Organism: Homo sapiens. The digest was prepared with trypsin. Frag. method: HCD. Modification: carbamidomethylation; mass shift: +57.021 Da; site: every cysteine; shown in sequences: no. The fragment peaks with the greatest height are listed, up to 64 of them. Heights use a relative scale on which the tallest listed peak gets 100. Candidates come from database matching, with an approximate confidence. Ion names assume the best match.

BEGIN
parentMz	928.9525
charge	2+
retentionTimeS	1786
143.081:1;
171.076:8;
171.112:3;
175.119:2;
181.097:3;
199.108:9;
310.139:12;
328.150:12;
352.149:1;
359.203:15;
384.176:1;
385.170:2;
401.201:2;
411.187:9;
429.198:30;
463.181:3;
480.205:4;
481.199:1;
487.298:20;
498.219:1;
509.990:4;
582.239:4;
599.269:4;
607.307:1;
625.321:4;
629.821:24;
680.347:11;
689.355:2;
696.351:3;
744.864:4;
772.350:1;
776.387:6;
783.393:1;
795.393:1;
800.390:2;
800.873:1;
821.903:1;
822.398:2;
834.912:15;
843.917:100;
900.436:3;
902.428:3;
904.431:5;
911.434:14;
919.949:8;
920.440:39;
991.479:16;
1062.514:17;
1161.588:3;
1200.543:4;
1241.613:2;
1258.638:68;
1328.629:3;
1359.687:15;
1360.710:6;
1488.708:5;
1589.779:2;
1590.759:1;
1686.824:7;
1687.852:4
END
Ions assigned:
m/z 843.917: y16++
m/z 1258.638: y12
m/z 920.440: precursor-NH3++
m/z 429.198: internal PTET
m/z 629.821: y12++
m/z 487.298: y4
m/z 1062.514: y10
m/z 991.479: y9
m/z 359.203: y3
m/z 834.912: y16-H2O++
m/z 1359.687: y13
m/z 328.150: internal PTE
m/z 310.139: internal PTE-H2O
m/z 680.347: y13++
m/z 199.108: internal PT
m/z 919.949: precursor-H2O++
m/z 171.076: b1
m/z 1686.824: y16
m/z 776.387: y7
m/z 582.239: b5-NH3
m/z 480.205: b4-H2O
m/z 599.269: b5
m/z 744.864: y14++
m/z 625.321: internal PTETPV
m/z 1161.588: y11
m/z 181.097: internal PT-H2O
m/z 171.112: internal VA
m/z 689.355: y6
m/z 1241.613: y12-NH3
m/z 175.119: y1
m/z 1589.779: y15
m/z 352.149: b3-NH3
m/z 143.081: a1
m/z 498.219: b4
m/z 795.393: b7
Suggested sequence: [Acetyl]-QPTETPVASQSSDKPSR
Assignment confidence: almost certain
Modifications: acetylation on the N-terminus; Intensity explained: 85%; Protein match: Cell division cycle-associated protein 3 (CDCA3, Q99618); Location: 157-173; Order not fixed by the main ion series: S9-Q10, S12-D13, P15-S16